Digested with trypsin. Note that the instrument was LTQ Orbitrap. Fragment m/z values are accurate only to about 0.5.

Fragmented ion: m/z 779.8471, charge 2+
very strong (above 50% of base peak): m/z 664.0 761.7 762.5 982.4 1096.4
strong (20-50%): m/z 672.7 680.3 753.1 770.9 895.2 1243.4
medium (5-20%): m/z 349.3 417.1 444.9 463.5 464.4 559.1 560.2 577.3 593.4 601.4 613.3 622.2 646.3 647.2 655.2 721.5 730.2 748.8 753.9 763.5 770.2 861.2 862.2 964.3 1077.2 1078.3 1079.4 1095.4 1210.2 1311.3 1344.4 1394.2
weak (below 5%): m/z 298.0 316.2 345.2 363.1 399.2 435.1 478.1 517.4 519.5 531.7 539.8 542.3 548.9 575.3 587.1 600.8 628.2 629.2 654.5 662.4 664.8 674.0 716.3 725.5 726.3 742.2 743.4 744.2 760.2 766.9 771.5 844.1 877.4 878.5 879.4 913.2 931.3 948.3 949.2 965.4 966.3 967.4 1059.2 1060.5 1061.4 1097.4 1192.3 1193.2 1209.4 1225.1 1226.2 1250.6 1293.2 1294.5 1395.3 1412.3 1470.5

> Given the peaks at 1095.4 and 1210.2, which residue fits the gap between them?
They sit 114.8 apart, and that matches aspartate (D) (residue mass 115.0).

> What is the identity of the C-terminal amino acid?
Lysine (K)

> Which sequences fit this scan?
VDTFNSNTSEDTTK
Probability correct: 0.99

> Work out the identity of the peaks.
y3	349.3
y4	464.4
y5	593.4
y6	680.3
y8	895.2
y9	982.4
y10	1096.4
y11	1243.4
y12 2+	672.7
b3	316.2
b5	577.3
b8	879.4
b10	1095.4
b11	1210.2
y6-H2O	662.4
y8-H2O	877.4
y9-H2O	964.3
b4-H2O	444.9
b5-H2O	559.1
b6-H2O	646.3
b7-H2O	760.2
b8-H2O	861.2
b8-NH3	862.2
b9-H2O	948.3
a4	435.1
b6 or y12-H2O 2+	664.0
b10-NH3 or y10-H2O	1078.3
precursor-H2O 2+	770.9
b9-H2O M+1	949.2
y10 M+1	1097.4

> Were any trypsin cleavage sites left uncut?
Zero.